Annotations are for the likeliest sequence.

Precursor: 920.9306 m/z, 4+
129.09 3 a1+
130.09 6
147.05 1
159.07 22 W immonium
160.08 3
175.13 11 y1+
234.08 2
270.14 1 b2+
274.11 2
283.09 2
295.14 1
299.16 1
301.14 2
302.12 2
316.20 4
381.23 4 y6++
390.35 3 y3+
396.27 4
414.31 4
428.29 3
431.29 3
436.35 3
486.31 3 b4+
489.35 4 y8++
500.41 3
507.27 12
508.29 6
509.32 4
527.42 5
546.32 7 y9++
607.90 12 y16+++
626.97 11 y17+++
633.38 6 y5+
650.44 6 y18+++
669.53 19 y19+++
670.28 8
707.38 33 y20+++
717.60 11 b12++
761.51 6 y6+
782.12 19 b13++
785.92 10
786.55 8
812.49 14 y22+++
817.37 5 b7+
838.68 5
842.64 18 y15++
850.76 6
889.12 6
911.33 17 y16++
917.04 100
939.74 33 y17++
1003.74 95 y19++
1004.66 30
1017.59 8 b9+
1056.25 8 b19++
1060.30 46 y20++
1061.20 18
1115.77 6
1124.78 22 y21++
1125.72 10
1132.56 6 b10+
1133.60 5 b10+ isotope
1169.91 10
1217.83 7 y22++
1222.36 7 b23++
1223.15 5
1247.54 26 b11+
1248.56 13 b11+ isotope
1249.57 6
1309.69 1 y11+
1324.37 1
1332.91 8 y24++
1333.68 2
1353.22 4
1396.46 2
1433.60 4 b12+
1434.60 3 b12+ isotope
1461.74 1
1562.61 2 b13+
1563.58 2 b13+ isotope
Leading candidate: RLSENNCSLDDWEIGAGHLSSSAFNSEKNESKR
How sure: 99%
Other contenders: none in contention
Molecular formula: C152H238N48O57S
Matched intensity: 63%
Bonds covered: 22 of 32
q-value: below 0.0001
Precursor neutral mass: 3679.693 Da

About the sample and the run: Species: Mus musculus. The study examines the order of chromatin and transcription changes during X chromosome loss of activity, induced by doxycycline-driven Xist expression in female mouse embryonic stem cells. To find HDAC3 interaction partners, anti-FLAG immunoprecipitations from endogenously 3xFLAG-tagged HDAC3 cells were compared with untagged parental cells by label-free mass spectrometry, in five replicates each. Sample conditions: strain: TX1072 female embryonic stem cell line or derived clone; material: embryonic stem cell nuclear extract; extract: anti-FLAG immunoprecipitation, on-bead digest. The peptides come from proteins digested with trypsin. Which instrument and fragmentation? Orbitrap Fusion and HCD. Low-resolution MS/MS; allow 0.5 m/z on fragment masses.